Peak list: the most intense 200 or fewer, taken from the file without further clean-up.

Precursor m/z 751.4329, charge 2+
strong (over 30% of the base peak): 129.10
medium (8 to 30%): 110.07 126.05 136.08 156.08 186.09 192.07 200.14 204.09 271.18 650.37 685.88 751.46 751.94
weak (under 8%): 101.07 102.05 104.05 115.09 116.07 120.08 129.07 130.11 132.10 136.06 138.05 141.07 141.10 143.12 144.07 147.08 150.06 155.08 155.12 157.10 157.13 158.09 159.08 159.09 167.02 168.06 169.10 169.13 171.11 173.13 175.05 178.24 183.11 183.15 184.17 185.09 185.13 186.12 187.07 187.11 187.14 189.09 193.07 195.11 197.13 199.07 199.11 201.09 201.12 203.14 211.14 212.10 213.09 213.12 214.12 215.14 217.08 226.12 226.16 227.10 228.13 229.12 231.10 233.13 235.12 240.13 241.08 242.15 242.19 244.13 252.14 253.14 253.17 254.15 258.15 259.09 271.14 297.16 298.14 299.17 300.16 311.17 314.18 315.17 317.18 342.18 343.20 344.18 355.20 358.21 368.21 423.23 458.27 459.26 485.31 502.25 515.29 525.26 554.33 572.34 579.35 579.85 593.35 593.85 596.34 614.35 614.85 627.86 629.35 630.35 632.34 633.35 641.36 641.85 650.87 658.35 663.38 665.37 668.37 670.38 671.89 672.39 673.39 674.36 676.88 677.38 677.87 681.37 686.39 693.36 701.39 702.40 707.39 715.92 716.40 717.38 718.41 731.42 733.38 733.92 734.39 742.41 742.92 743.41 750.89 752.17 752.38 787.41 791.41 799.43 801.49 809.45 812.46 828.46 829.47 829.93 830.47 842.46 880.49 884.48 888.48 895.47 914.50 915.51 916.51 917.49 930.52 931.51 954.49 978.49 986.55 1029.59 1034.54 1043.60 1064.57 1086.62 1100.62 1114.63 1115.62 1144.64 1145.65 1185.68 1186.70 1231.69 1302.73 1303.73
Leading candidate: AKASTLEKSLGVNAL, very high
Calculated mass: 1500.8512 Da; Mass error: +0.1 ppm; Matched intensity: 28%; Backbone bonds with an ion: 14 of 14; Species: Diaphorina citri; Measured neutral mass: 1500.851 Da
Peak labels: 102.05: E immonium, 132.10: y1, 183.11: b2-NH3, 185.13: y2-H2O, 200.14: b2, 203.14: y2, 240.13: int. SLG-H2O, 253.17: b3-H2O, 254.15: b3-NH3, 258.15: int. SLG, 271.14: int. GVN, 271.18: b3, 299.17: y3-H2O, 300.16: y3-NH3, 317.18: y3, 342.18: int. GVNA, 344.18: int. TLE, 358.21: b4, 459.26: b5, 554.33: b6-H2O, 572.34: b6, 593.35: b12(2+), 593.85: b12(2+) 13C, 641.36: b13-H2O(2+), 641.85: b13-NH3(2+), 650.37: b13(2+), 650.87: b13(2+) 13C, 676.88: b14-H2O(2+), 677.38: b14-NH3(2+), 685.88: b14(2+), 686.39: b14(2+) 13C, 701.39: b7, 707.39: y14-NH3(2+), 715.92: y14(2+), 742.92: parent-NH3(2+), 801.49: y8, 812.46: b8-NH3, 829.47: b8, 916.51: b9, 930.52: y9, 1029.59: b10, 1043.60: y10, 1086.62: b11, 1144.64: y11, 1145.65: y11 13C, 1185.68: b12, 1231.69: y12, 1302.73: y13, 1303.73: y13 13C

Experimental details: organism=Diaphorina citri. Digestion enzyme: none used. The measurements were made on Orbitrap Fusion Lumos.